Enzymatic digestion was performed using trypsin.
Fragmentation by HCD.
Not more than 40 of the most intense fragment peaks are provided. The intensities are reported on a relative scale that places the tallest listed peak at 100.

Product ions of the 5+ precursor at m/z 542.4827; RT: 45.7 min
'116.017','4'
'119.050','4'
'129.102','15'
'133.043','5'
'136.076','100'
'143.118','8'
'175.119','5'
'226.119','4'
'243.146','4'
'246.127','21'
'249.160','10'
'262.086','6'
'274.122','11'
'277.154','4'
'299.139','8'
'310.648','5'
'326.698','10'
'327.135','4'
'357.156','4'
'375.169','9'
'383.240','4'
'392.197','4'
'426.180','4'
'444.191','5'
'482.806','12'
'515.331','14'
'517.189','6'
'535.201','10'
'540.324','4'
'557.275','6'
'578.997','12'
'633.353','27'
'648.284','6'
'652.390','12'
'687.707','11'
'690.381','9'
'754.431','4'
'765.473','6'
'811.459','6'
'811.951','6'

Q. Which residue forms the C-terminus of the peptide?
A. That is arginine (R).

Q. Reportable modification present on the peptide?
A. Yes. Modification(s): carbamidomethylation on C1 and carbamidomethylation on C4.

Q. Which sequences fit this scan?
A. C[Carbamidomethyl]ITC[Carbamidomethyl]IYYLNKNWDAKLHGGILR (high, 99%)

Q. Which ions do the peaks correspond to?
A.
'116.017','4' [?]
'119.050','4' [?]
'129.102','15' [?]
'133.043','5' [a1]
'136.076','100' [immonium Y]
'143.118','8' [?]
'175.119','5' [y1]
'226.119','4' [?]
'243.146','4' [int(NK)]
'246.127','21' [a2]
'249.160','10' [int(IY-CO)]
'262.086','6' [int(TC[Carbamidomethyl])]
'274.122','11' [b2]
'277.154','4' [int(IY)]
'299.139','8' [int(YY-CO)]
'310.648','5' [?]
'326.698','10' [y6++]
'327.135','4' [int(YY)]
'357.156','4' [b3-H2O]
'375.169','9' [b3]
'383.240','4' [y7++]
'392.197','4' [?]
'426.180','4' [?]
'444.191','5' [?]
'482.806','12' [y9++]
'515.331','14' [y5]
'517.189','6' [b4-H2O]
'535.201','10' [b4]
'540.324','4' [y10++]
'557.275','6' [?]
'578.997','12' [y15+++]
'633.353','27' [?]
'648.284','6' [b5]
'652.390','12' [y6]
'687.707','11' [y17+++]
'690.381','9' [y12++]
'754.431','4' [y13++]
'765.473','6' [y7]
'811.459','6' [?]
'811.951','6' [?]

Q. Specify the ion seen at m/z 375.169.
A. At m/z 375.169: b3, corresponding to the first 3 residues (CIT), charge 1+.

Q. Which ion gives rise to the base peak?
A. At m/z 136.076 the ion is immonium Y, which denotes the immonium ion of tyrosine.

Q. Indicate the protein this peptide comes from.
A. Prolyl hydroxylase EGLN3 (EGLN3, Q9H6Z9), residues 145 to 166.

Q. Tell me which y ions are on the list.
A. y1, y5, y6, y7, y9, y10, y12, y13, y15 and y17.